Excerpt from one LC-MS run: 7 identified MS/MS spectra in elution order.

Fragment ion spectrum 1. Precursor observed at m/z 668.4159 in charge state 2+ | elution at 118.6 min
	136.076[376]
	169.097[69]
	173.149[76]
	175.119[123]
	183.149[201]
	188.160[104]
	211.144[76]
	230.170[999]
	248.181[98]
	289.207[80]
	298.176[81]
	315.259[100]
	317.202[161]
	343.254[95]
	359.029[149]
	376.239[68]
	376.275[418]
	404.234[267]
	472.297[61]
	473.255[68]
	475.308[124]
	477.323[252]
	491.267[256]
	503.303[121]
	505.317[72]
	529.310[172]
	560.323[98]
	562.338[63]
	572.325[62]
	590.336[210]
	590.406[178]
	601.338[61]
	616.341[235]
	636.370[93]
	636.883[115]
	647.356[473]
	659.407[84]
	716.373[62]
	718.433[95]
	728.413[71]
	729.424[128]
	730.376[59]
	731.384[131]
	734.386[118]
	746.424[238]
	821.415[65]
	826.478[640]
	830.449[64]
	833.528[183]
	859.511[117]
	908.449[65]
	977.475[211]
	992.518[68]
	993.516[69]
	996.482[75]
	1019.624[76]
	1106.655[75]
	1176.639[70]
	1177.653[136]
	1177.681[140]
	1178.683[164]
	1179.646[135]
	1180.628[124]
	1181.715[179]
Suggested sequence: [TMT6plex]-SSVGSVITK[TMT6plex] 0.99
Monoisotopic mass: 1334.8175 Da
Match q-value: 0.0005
Protein: Tumor protein D52 (TPD52, P55327)
Protein positions: 155-163
Assignments:
mz,ion
230.170,intact tag
289.207,a_1
317.202,b_1
376.239,a_2
376.275,y_1
404.234,b_2
475.308,a_3
477.323,y_2
503.303,b_3
560.323,b_4
590.406,y_3
647.356,b_5
659.407,parent-H2O(2+)
718.433,a_6
728.413,b_6-H2O
746.424,b_6
833.528,y_6
859.511,b_7
1019.624,y_8

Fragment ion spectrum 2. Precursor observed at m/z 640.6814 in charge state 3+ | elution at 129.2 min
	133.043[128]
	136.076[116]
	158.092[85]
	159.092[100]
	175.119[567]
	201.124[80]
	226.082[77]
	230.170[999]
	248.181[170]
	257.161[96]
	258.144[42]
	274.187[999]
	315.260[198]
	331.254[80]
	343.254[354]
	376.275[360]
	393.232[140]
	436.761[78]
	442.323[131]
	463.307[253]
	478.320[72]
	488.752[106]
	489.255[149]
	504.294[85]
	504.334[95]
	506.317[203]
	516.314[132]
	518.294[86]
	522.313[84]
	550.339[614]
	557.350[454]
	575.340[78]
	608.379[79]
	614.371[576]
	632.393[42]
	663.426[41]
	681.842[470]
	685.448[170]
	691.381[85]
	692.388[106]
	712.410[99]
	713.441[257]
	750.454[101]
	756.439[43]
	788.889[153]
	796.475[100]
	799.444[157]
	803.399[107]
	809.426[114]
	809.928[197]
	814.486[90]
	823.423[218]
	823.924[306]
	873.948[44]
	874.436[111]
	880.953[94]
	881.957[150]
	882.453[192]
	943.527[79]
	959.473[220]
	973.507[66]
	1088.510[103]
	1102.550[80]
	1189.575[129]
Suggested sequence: [TMT6plex]-LVDGVTEC[Carbamidomethyl]SGRLEVR at M+1 0.99
Monoisotopic mass: 1918.0145 Da
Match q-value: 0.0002
Protein: Scavenger receptor cysteine-rich type 1 protein M130 (CD163, Q86VB7)
Protein positions: 268-282
Assignments:
mz,ion
133.043,immonium C(cam)
158.092,y_1-NH3
175.119,y_1
201.124,internal VT
230.170,intact tag
257.161,y_2-NH3
258.144,internal GVT
274.187,y_2
315.260,a_1
343.254,b_1
442.323,b_2
488.752,y_8(2+)
489.255,y_8(2+) 13C
516.314,y_4
557.350,b_3
614.371,b_4
681.842,y_12(2+)
685.448,a_5
712.410,y_6-NH3
713.441,b_5
788.889,y_14(2+)
796.475,b_6-H2O
799.444,y_7-NH3
814.486,b_6
823.423,b_13(2+)
823.924,b_13(2+) 13C
943.527,b_7
959.473,y_8-NH3
1088.510,y_9-NH3

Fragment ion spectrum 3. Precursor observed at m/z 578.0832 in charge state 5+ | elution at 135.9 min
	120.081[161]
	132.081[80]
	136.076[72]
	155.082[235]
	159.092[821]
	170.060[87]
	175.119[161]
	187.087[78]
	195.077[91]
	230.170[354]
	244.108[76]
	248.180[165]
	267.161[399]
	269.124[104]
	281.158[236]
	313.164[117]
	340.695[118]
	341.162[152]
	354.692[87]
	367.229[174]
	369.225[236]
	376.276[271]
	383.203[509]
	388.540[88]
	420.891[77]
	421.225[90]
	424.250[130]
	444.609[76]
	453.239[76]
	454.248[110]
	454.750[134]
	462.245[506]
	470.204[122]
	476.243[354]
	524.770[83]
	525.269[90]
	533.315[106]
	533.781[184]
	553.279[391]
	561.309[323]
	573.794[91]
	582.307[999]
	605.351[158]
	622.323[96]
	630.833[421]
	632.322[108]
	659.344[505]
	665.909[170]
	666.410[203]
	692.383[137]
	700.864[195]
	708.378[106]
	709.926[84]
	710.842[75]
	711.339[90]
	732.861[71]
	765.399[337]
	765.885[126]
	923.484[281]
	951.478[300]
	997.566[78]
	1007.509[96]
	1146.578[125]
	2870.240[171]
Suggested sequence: [TMT6plex]-HGHFGWPGWEM[Oxidation]GPPGNWSPRPPR at M+2 0.99
Monoisotopic mass: 2883.3767 Da
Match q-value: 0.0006
Protein: Sequestosome-1 (SQSTM1, Q13501)
Protein positions: 190-212
Assignments:
mz,ion
120.081,immonium F
155.082,internal PG
159.092,immonium W
175.119,y_1
230.170,intact tag
244.108,internal GW
269.124,internal PGN
281.158,b_3(2+)
341.162,internal GWP
354.692,b_4(2+)
367.229,b_1
369.225,y_3
383.203,b_5(2+)
388.540,y_10(3+)
420.891,y_11(3+)
421.225,y_11(3+) 13C
424.250,b_2
470.204,internal PGWE
476.243,b_6(2+)
524.770,b_7(2+)
525.269,y_9-NH3(2+)
533.315,a_3
533.781,y_9(2+)
553.279,b_8(2+)
561.309,b_3
573.794,y_10-NH3(2+)
582.307,y_10(2+)
605.351,y_5-NH3
622.323,y_11-NH3(2+)
630.833,y_11(2+)
659.344,y_12(2+)
692.383,y_6-NH3
700.864,y_13-CH4SO(2+)
708.378,b_4
710.842,b_10(2+)
711.339,b_10(2+) 13C
732.861,y_13(2+)
765.399,b_5
923.484,a_6
951.478,b_6
1146.578,y_10-NH3

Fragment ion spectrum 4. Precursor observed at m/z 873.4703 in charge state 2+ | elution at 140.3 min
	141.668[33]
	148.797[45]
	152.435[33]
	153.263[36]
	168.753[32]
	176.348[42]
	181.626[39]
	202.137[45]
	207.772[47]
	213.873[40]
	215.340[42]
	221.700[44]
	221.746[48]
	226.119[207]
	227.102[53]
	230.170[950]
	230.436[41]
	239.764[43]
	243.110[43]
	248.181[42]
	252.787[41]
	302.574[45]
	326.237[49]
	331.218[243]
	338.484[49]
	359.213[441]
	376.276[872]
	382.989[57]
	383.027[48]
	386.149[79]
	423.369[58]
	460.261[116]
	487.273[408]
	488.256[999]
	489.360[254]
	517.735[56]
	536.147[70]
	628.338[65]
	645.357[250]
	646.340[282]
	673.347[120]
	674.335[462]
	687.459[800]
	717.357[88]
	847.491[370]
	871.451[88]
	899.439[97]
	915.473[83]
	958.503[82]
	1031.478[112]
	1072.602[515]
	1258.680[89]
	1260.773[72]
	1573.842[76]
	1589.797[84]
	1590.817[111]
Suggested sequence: [TMT6plex]-EQ[Deamidated]WPQC[Carbamidomethyl]PTIK[TMT6plex] 0.99
Monoisotopic mass: 1744.9224 Da
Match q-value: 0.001
Protein: Cathepsin B (CTSB, P07858)
Protein positions: 88-97
Assignments:
mz,ion
226.119,internal PQ
230.170,intact tag
331.218,a_1
359.213,b_1
376.276,y_1
386.149,internal PQC[Carbamidomethyl]
460.261,a_2
488.256,b_2
489.360,y_2
646.340,a_3
674.335,b_3
687.459,y_4
847.491,y_5
871.451,a_5
899.439,b_5
1072.602,y_7
1258.680,y_8

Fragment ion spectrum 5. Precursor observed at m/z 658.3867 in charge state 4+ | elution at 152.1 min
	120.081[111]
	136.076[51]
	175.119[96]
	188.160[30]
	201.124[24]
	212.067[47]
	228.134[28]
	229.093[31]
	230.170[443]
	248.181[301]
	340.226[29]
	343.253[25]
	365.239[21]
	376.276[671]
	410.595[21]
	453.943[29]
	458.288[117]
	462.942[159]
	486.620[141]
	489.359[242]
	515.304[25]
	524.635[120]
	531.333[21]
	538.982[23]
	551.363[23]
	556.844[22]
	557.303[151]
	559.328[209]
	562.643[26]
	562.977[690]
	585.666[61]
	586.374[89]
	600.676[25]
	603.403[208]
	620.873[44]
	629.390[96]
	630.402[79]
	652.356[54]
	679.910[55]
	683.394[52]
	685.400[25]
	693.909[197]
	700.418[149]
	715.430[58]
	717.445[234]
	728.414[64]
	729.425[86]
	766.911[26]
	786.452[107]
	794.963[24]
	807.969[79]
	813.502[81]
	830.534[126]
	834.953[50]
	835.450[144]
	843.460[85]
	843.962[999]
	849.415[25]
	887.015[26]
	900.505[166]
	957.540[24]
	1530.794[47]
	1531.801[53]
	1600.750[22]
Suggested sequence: [TMT6plex]-K[TMT6plex]GRDTLQEANDILNNLK[TMT6plex] at M+1 0.99
Monoisotopic mass: 2628.5167 Da
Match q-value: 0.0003
Protein: Laminin subunit gamma-1 (LAMC1, P11047)
Protein positions: 1355-1371
Assignments:
mz,ion
228.134,internal LN
229.093,internal NN
230.170,intact tag
376.276,y_1
458.288,b_4(2+)
462.942,b_8(3+)
486.620,b_9(3+)
489.359,y_2
524.635,b_10(3+)
556.844,b_6-NH3(2+)
562.977,b_11(3+)
586.374,y_3-NH3
600.676,b_12(3+)
603.403,y_3
620.873,b_7-NH3(2+)
629.390,b_7(2+)
685.400,b_8-NH3(2+)
693.909,b_8(2+)
700.418,y_4-NH3
717.445,y_4
729.425,b_9(2+)
786.452,b_10(2+)
813.502,y_5-NH3
830.534,y_5
834.953,b_11-H2O(2+)
835.450,b_11-NH3(2+)
843.962,b_11(2+)
900.505,b_12(2+)

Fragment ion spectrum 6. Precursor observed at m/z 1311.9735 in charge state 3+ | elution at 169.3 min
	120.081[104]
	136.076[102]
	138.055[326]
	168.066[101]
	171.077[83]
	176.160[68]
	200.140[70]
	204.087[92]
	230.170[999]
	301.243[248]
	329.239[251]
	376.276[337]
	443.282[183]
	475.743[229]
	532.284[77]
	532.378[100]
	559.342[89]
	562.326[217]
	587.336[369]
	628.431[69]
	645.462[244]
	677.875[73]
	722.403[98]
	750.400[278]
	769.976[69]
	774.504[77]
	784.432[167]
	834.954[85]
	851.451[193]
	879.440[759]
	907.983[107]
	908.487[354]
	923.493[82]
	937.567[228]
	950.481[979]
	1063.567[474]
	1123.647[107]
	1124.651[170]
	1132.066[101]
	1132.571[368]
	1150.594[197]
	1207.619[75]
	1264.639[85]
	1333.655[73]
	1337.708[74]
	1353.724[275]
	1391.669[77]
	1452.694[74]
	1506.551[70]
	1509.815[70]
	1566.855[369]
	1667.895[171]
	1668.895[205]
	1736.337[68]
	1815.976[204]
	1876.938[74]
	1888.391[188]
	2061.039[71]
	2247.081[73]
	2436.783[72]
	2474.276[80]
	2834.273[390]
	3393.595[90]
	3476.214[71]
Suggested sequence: [TMT6plex]-VNGSYEALSGGSTSEGFEDFTGGVTEWYELRK[TMT6plex] at M+3 0.99
Monoisotopic mass: 3929.9001 Da
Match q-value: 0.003
Protein: Calpain-1 catalytic subunit (CAPN1, P07384)
Protein positions: 198-229
Assignments:
mz,ion
120.081,immonium F
136.076,immonium Y
230.170,intact tag
301.243,a_1
329.239,b_1
376.276,y_1
443.282,b_2
532.378,y_2
559.342,a_4
562.326,y_6(2+)
587.336,b_4
628.431,y_3-NH3
645.462,y_3
722.403,a_5
750.400,b_5
774.504,y_4
851.451,a_6
879.440,b_6
907.983,y_13(2+)
908.487,y_13(2+) 13C
937.567,y_5
950.481,b_7
1063.567,b_8
1123.647,y_6
1124.651,y_6 13C
1132.066,y_17(2+)
1132.571,y_17(2+) 13C
1150.594,b_9
1207.619,b_10
1264.639,b_11
1333.655,b_12-H2O
1509.815,y_10
1566.855,y_11
1667.895,y_12
1668.895,y_12 13C

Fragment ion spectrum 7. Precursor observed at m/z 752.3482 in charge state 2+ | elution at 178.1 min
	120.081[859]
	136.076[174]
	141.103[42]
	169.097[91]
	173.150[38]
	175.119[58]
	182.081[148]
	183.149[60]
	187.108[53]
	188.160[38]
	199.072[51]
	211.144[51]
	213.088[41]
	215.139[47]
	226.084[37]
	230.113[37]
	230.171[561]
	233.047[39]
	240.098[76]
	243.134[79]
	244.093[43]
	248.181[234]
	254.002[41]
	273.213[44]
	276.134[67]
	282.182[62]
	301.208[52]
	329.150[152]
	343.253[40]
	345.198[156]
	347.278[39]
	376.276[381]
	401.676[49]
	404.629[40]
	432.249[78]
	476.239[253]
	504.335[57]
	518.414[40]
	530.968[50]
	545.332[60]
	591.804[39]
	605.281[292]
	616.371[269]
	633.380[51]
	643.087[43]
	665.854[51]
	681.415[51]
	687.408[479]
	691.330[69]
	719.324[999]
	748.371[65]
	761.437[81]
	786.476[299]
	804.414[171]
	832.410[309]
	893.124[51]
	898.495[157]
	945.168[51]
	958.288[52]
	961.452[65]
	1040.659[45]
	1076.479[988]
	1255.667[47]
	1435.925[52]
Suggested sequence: [TMT6plex]-DMENLEDVFY 0.99
Monoisotopic mass: 1502.6802 Da
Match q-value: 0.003
Protein: Complement factor B (CFB, P00751)
Protein positions: 457-466
Assignments:
mz,ion
120.081,immonium F
136.076,immonium Y
182.081,y_1
215.139,internal LE-CO
226.084,internal EN-H2O
230.171,intact tag
243.134,internal LE
244.093,internal EN
329.150,y_2
345.198,b_1
476.239,b_2
605.281,b_3
691.330,a_4
719.324,b_4
804.414,a_5
832.410,b_5
961.452,b_6
1076.479,b_7

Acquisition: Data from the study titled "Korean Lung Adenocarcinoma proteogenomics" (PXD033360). The sample was prepared from Homo sapiens. Sample conditions: material: lung tissue; clinical group: never-smoker lung adenocarcinoma without EGFR or ALK alteration; extract: tryptic peptides, high-pH reversed-phase fraction, global proteome; fraction: 11. Digestion of the proteins employed trypsin. Acquisition details: instrument Q Exactive, fragmentation HCD.